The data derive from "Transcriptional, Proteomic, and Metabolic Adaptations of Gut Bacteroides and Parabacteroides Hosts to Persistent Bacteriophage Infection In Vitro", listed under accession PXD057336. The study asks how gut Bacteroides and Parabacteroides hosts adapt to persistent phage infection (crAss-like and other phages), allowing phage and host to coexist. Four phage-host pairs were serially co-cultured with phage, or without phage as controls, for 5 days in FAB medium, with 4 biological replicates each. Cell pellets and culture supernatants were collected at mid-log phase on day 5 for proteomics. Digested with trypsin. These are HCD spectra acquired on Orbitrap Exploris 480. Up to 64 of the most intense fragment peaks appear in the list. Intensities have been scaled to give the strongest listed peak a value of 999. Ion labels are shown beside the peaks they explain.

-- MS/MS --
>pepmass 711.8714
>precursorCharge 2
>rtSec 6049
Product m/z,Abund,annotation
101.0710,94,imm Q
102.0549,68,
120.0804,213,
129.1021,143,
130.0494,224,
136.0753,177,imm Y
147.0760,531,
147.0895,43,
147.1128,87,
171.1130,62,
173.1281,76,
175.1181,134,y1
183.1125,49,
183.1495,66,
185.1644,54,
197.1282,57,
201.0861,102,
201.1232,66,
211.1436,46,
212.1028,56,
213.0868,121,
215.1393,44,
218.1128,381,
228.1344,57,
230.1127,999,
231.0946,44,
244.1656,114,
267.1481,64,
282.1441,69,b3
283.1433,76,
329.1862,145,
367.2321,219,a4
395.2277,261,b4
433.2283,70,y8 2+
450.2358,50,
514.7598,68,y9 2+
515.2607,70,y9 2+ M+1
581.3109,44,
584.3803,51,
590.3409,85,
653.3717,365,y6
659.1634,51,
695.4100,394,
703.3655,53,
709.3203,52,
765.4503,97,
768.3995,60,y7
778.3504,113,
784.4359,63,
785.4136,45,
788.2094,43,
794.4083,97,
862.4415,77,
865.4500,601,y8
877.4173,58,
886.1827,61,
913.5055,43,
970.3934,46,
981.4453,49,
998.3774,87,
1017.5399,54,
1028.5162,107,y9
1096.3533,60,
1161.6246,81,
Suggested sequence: (-17.03)-QAVIYPDPLNPGR 99%
Mass error: -1.5 ppm
Intensity explained: 28%
Bonds covered: 6 of 12
Residues whose order the peaks leave open: Q1-V3, P8-G12